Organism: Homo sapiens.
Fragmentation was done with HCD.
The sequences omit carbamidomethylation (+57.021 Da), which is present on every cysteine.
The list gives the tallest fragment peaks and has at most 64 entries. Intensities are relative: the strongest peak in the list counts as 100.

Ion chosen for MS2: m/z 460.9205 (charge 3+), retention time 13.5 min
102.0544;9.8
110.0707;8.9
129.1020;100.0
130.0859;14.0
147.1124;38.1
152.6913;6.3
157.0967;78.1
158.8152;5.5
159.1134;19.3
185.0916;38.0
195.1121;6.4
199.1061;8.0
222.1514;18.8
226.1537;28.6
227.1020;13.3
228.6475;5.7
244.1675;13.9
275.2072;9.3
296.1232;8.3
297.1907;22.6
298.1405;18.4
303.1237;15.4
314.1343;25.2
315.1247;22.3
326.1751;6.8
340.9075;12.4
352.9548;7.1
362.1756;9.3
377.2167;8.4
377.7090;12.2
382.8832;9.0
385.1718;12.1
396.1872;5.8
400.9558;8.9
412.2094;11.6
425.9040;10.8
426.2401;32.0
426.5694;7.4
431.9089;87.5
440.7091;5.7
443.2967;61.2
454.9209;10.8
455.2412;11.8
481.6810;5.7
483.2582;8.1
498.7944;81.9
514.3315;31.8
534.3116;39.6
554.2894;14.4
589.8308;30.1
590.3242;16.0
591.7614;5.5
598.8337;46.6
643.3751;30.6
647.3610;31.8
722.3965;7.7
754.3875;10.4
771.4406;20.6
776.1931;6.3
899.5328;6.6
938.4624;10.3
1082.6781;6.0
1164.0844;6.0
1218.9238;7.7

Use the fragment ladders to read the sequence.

The 3+ precursor ion, m/z 460.9205, has neutral mass 1379.740 Da.

With water plus a proton (19.018) as the starting point, the y ladder from the C-terminus reads:
y1 147.1124: +128.0946 = K
y2 275.2072: +128.0948 = K
y4 443.2967: +168.0895 = possibly A + P (order not shown)
y5 514.3315: +71.0348 = A
y6 643.3751: +129.0436 = E
y7 771.4406: +128.0655 = Q
y8 899.5328: +128.0922 = K
From the final y ion to the whole peptide (MH+): 481.21 = a stretch that the mass alone does not identify

b ladder, read from the N-terminal end, beginning with a proton (1.007):
b2 185.0916: +184.0843 = possibly P + S (order not shown)
b3 314.1343: +129.0427 = E
b4 385.1718: +71.0375 = A
b? 938.4624: +553.2906 = a stretch that the mass alone does not identify

Between the cleavages of b 385.1718 and y 899.5328, by the precursor mass: 97.05 = P

Result: <gap 184.0843>EAPKQEA<gap 168.0895>KK, incomplete where a mass is shown.

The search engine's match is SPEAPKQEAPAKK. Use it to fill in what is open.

184.0843: SP, 184.085 by calculation
168.0895: PA, 168.090 by calculation
The whole peptide comes to 1379.741 Da, against 1379.740 measured.

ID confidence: 99%
Fragment ions: y1 (147.11) | y2 (275.21) | y4 (443.30) | y4^2 (222.15) | y5 (514.33) | y6 (643.38) | y7 (771.44) | y8 (899.53) | y9^2 (498.79) | y10^2 (534.31) | y11^2 (598.83) | y12^2 (647.36) | y12^3 (431.91) | b2 (185.09) | b3 (314.13) | b4 (385.17) | b9 (938.46) | y1-H2O (129.10) | y1-NH3 (130.09) | y7-H2O^2 (377.22) | y7-NH3^2 (377.71) | y11-H2O^2 (589.83) | y11-NH3^2 (590.32) | b3-H2O (296.12) | a2 (157.10) | p-H2O^3 (454.92) | p-NH3^3 (455.24) | internal PE-CO (199.11) | internal PK (226.15) | internal PE (227.10) | internal APK (297.19) | internal PEA (298.14) | internal PKQE (483.26) | internal PKQEA (554.29) | immonium E (102.05)